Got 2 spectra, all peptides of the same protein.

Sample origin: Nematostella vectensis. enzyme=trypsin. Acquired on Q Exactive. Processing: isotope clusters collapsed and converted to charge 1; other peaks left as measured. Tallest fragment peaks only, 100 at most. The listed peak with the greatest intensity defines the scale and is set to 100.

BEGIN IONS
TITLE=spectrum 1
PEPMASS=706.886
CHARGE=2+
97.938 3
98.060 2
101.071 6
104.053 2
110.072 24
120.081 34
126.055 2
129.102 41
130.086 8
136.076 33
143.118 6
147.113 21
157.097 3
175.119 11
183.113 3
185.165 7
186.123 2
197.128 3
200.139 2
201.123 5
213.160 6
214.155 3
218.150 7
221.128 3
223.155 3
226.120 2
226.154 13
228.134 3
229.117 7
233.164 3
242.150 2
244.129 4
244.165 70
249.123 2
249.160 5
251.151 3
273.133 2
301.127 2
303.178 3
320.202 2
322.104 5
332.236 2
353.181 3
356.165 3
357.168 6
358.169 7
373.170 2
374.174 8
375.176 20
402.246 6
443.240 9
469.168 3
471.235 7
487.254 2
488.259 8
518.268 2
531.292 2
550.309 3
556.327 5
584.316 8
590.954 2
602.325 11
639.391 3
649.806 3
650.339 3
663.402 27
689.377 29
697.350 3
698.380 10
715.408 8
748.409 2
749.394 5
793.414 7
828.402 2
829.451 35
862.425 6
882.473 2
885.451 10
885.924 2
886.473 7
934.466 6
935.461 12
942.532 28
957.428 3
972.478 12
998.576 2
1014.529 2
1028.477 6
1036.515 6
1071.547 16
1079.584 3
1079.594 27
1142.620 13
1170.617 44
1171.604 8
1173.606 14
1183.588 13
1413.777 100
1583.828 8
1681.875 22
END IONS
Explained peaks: 110.072 [H immonium], 136.076 [Y immonium], 143.118 [a2], 175.119 [y1], 228.134 [VGA internal], 303.178 [y3], 402.246 [y4], 443.240 [a4], 471.235 [b4], 531.292 [y5], 556.327 [a5], 584.316 [b5], 602.325 [y6], 650.339 [y12 2+], 715.408 [y7], 829.451 [y8], 942.532 [y9], 1079.594 [y10]
Proposed peptide: LGYHLNIAEVGAR 99%

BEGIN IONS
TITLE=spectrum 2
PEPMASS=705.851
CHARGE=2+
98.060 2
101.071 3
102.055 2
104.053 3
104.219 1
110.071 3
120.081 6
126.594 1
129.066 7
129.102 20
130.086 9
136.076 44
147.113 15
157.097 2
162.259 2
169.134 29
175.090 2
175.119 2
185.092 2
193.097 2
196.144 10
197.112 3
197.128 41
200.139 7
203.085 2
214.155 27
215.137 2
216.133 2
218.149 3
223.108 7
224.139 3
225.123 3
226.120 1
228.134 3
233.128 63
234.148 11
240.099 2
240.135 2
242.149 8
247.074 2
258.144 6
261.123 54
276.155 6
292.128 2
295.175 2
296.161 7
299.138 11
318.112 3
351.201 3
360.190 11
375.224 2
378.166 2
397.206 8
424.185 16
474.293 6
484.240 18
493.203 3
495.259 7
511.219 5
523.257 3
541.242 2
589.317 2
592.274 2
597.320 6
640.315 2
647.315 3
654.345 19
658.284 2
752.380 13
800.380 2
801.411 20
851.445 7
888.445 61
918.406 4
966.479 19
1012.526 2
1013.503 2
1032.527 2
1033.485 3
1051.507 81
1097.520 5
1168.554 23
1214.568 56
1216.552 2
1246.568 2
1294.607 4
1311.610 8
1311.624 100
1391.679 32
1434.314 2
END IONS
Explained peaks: 120.081 [F immonium], 129.102 [y1-H2O], 130.086 [y1-NH3], 136.076 [Y immonium], 147.113 [y1], 169.134 [a2], 197.128 [b2], 216.133 [y2-H2O], 233.128 [PY-CO internal], 234.148 [y2], 240.135 [GLS-H2O internal], 258.144 [GLS internal], 261.123 [PY internal], 292.128 [SFG internal], 360.190 [b3], 397.206 [y3], 424.185 [PYY internal], 484.240 [y4], 495.259 [a4], 511.219 [PYYS internal], 523.257 [b4], 592.274 [b5-H2O], 597.320 [y5], 647.315 [y11-H2O 2+], 654.345 [y6], 658.284 [PYYSF internal], 801.411 [y7], 888.445 [y8], 1051.507 [y9], 1214.568 [y10], 1246.568 [b11-H2O], 1294.607 [y11-NH3], 1311.624 [y11]
Proposed peptide: VPYYSFGLSYSK 99%

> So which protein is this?
Vitellogenin (NEMVEDRAFT_v1g205229, A7S177).

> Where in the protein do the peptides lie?
VPYYSFGLSYSK (702-713), LGYHLNIAEVGAR (755-767).

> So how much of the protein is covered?
25/1488 residues (2%).